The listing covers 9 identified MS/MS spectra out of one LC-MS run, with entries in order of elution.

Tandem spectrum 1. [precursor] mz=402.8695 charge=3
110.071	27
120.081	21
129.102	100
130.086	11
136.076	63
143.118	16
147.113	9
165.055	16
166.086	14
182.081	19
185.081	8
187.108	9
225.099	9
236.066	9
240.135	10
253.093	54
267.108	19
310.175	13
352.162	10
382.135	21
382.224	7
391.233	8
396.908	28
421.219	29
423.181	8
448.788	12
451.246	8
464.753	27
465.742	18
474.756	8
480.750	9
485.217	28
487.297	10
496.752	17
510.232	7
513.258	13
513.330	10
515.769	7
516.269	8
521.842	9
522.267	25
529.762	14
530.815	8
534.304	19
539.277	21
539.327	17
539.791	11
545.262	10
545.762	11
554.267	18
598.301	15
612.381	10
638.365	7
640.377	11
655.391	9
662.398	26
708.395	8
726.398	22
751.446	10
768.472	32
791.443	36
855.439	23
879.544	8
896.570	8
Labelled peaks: y3 at 485.217, y4 at 598.301, y5 at 726.398, y6 at 855.439, y7^2 at 496.752, y8^2 at 554.267, b3 at 352.162, y3-64 at 421.219, y4-64 at 534.304, y5-64 at 662.398, y6-64 at 791.443, y7-64^2 at 464.753, y8-64^2 at 522.267, y8-18^2 at 545.262, a2 at 187.108, int(DHE) at 382.135, int(DHEK) at 510.232, immonium H at 110.071, immonium Y at 136.076, y8-18^2 isotope at 545.762
Best candidate: VDHEKIYRM(ox) 99%

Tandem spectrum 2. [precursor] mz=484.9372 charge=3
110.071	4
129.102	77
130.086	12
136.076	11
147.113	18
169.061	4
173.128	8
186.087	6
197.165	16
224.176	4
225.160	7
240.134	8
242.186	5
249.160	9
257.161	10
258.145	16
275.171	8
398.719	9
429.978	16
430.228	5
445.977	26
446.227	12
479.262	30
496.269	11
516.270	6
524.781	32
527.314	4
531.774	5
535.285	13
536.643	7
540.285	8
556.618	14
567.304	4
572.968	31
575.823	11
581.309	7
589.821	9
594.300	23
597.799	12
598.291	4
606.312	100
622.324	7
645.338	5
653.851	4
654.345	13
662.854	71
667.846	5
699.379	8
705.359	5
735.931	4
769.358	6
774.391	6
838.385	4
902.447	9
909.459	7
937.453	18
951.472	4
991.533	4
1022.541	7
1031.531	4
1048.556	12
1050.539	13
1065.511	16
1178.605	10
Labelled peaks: y1 at 147.113, y2 at 275.171, y8 at 991.533, y8^2 at 496.269, y9 at 1048.556, y9^2 at 524.781, y10^2 at 606.312, y11^2 at 662.854, b2 at 242.186, b9^2 at 540.285, b10^2 at 589.821, b11^2 at 653.851, y1-18 at 129.102, y1-17 at 130.086, y2-18 at 257.161, y2-17 at 258.145, y9-17 at 1031.531, y9-17^2 at 516.270, y10-17^2 at 597.799, y11-17^2 at 654.345, b2-18 at 224.176, b2-17 at 225.160, b6-17 at 705.359, b9-17^2 at 531.774, b10-17^2 at 581.309, b11-17^2 at 645.338, prec-17^3 at 479.262, immonium Y at 136.076
Best candidate: KLYGPYRNSVQK 99%

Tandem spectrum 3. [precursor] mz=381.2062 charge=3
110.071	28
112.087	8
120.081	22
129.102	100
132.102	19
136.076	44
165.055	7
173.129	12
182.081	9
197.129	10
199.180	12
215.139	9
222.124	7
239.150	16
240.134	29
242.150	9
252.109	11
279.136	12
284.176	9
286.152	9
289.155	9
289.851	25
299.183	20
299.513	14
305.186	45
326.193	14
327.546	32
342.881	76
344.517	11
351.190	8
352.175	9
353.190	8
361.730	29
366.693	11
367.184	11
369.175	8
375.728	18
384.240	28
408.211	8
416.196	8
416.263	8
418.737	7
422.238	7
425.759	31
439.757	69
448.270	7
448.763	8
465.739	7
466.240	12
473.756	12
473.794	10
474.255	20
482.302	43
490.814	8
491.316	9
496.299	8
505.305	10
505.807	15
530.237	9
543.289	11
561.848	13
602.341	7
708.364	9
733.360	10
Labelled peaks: y1 at 132.102, y2 at 279.136, y3 at 416.196, y4 at 530.237, b2 at 242.150, y2-64 at 215.139, y4-64 at 466.240, y6-64 at 708.364, immonium H at 110.071
Best candidate: LQKELNHM(ox)L 90%

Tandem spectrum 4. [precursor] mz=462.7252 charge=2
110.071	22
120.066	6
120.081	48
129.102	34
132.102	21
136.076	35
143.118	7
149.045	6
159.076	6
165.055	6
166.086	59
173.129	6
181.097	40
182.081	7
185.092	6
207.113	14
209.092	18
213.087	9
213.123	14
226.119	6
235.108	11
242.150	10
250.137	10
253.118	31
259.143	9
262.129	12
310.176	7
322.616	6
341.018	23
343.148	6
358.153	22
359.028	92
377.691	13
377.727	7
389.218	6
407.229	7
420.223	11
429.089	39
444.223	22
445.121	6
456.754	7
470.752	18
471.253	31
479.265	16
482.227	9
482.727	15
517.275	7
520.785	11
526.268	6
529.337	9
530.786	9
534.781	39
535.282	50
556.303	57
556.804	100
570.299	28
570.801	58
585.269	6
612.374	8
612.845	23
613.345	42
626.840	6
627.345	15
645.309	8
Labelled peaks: y1 at 166.086, y2 at 253.118, y5 at 482.227, b2 at 242.150, y2-18 at 235.108, immonium F at 120.081
Best candidate: LQNSSAASF 90%

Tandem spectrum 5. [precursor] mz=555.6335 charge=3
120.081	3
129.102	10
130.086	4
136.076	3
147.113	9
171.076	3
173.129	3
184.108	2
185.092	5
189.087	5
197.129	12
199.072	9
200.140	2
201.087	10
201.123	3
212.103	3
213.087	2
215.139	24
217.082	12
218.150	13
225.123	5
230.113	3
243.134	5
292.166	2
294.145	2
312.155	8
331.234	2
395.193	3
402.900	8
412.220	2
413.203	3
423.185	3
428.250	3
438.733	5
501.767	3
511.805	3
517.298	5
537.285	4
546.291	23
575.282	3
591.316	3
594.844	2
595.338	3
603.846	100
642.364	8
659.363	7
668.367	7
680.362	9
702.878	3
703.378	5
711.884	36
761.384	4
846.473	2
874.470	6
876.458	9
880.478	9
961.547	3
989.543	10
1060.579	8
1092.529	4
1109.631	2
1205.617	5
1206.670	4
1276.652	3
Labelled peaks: y1 at 147.113, y2 at 218.150, y3 at 331.234, y9^2 at 511.805, y10 at 1109.631, y11^2 at 603.846, y12^2 at 668.367, y13^2 at 711.884, b2 at 243.134, y1-18 at 129.102, y1-17 at 130.086, y2-18 at 200.140, y2-17 at 201.123, y11-18^2 at 594.844, y11-17^2 at 595.338, y12-18^2 at 659.363, y13-18^2 at 702.878, b2-18 at 225.123, b3-18 at 312.155, a2 at 215.139, int(ST-18) at 171.076, int(PS) at 185.092, int(ST) at 189.087, int(SE-18) at 199.072, int(SE) at 217.082, immonium Y at 136.076
Best candidate: ELSEPSSTRIYAIAK 99%

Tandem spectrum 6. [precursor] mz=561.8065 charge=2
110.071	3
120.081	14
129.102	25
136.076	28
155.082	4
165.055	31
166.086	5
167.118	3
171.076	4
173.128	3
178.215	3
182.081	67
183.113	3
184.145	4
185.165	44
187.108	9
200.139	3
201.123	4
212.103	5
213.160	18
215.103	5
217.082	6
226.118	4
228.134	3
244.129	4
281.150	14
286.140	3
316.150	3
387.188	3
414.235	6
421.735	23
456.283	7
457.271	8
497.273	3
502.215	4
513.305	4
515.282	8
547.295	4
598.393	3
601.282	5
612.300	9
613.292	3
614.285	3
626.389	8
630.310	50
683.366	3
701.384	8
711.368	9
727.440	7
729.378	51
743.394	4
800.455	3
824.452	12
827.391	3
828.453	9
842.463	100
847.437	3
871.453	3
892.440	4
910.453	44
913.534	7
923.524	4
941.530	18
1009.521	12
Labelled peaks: y1 at 182.081, y2 at 281.150, y8 at 910.453, y9 at 1009.521, b2 at 213.160, b4 at 456.283, b5 at 513.305, b6 at 626.389, b7 at 727.440, b8 at 842.463, b8^2 at 421.735, b9 at 941.530, y8-18 at 892.440, b8-18 at 824.452, b9-18 at 923.524, a2 at 185.165, a6 at 598.393, a9 at 913.534, int(DV-28) at 187.108, int(DV) at 215.103, int(TD) at 217.082, int(KD) at 244.129, int(DGL) at 286.140, int(TDV) at 316.150, int(DGLT) at 387.188, int(KDGL) at 414.235, immonium Y at 136.076
Best candidate: IVKDGLTDVY 99%

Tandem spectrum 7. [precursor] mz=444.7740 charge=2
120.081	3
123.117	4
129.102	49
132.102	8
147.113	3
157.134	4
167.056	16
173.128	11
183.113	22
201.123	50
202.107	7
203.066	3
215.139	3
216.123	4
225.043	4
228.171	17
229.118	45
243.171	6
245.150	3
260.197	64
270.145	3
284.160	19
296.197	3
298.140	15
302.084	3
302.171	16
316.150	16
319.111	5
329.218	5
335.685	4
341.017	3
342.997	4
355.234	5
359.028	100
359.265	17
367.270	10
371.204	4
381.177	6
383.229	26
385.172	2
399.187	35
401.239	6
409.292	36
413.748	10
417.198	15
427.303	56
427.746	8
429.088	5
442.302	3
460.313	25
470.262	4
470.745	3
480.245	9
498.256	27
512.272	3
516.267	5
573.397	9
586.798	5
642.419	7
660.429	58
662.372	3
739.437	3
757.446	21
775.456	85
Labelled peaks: y1 at 132.102, y2 at 260.197, y3 at 359.265, y4 at 460.313, y5 at 573.397, y6 at 660.429, y7 at 775.456, b2 at 229.118, b3 at 316.150, b7 at 757.446, y2-17 at 243.171, y4-18 at 442.302, y6-18 at 642.419, b3-18 at 298.140, b5-18 at 512.272, b7-18 at 739.437, a2 at 201.123, int(DS) at 203.066, int(LT) at 215.139, int(VK) at 228.171, int(SLT-18) at 284.160, int(SLT) at 302.171, int(TVK) at 329.218, int(SLTV) at 401.239, int(DSLT) at 417.198
Best candidate: IDSLTVKI 99%

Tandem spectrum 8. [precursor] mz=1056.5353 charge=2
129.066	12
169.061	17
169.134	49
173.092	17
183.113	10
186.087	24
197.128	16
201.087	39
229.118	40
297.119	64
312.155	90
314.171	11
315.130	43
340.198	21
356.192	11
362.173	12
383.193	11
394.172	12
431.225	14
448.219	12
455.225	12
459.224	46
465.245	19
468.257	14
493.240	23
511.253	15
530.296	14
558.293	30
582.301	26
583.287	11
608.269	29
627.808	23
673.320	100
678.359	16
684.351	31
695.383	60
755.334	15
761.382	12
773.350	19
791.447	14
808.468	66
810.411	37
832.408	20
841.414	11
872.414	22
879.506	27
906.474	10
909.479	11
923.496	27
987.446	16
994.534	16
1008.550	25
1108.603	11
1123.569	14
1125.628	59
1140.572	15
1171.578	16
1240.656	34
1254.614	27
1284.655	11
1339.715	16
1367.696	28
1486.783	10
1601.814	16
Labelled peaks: y10 at 1125.628, y11 at 1240.656, y12 at 1339.715, y13 at 1486.783, y14 at 1601.814, b3 at 315.130, b5 at 511.253, b7 at 773.350, b8 at 872.414, b9 at 987.446, b15^2 at 841.414, y2-18 at 229.118, y10-17 at 1108.603, b2-18 at 169.061, b3-18 at 297.119, b4-18 at 394.172, b5-18 at 493.240, b6-18 at 608.269, b7-18 at 755.334, b15-18^2 at 832.408, int(PVD) at 312.155, int(IAE) at 314.171, int(PNK) at 340.198, int(QNL) at 356.192, int(VDF) at 362.173, int(DPNK) at 455.225, int(PVDF) at 459.224, int(PNKQ) at 468.257, int(PVDFV) at 558.293, int(PNKQN) at 582.301, int(PVDFVD) at 673.320, int(PNKQNL) at 695.383
Best candidate: EGQPVDFVDPNKQNLIAEV 90%

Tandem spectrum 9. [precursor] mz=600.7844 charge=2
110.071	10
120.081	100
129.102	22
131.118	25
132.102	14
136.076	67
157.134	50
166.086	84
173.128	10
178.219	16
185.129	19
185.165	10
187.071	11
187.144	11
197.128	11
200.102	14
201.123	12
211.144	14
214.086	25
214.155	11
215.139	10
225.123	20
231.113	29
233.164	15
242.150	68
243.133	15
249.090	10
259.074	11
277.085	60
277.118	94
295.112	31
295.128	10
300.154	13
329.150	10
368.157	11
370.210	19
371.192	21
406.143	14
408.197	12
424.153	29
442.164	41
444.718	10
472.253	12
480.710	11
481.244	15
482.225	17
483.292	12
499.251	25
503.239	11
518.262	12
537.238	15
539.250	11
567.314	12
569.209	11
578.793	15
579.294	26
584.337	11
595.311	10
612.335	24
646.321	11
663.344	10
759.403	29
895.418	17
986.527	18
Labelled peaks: y1 at 166.086, y2 at 295.128, y3 at 442.164, b2 at 242.150, b4 at 370.210, b5 at 499.251, b6 at 612.335, b7 at 759.403, y2-18 at 277.118, y3-18 at 424.153, y8-64 at 895.418, b2-17 at 225.123, b5-18 at 481.244, b5-17 at 482.225, b6-17 at 595.311, a2 at 214.155, a6 at 584.337, int(GE) at 187.071, int(QA) at 200.102, int(EL-28) at 215.139, int(EL) at 243.133, int(M(ox)E-28) at 249.090, int(M(ox)E-18) at 259.074, int(M(ox)E) at 277.085, int(FM(ox)) at 295.112, int(GEL) at 300.154, int(AGEL) at 371.192, int(LFM(ox)) at 408.197, int(ELFM(ox)) at 537.238, immonium F at 120.081
Best candidate: LQAGELFM(ox)EF 99%

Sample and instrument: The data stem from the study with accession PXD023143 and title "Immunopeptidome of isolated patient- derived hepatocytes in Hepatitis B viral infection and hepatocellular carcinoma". The sample comes from Homo sapiens. Sample conditions: extract: HLA-I bound peptides (immunoprecipitation). Sample preparation did not include digestion with a protease. Fragmentation by HCD; spectra measured on Orbitrap Fusion Lumos.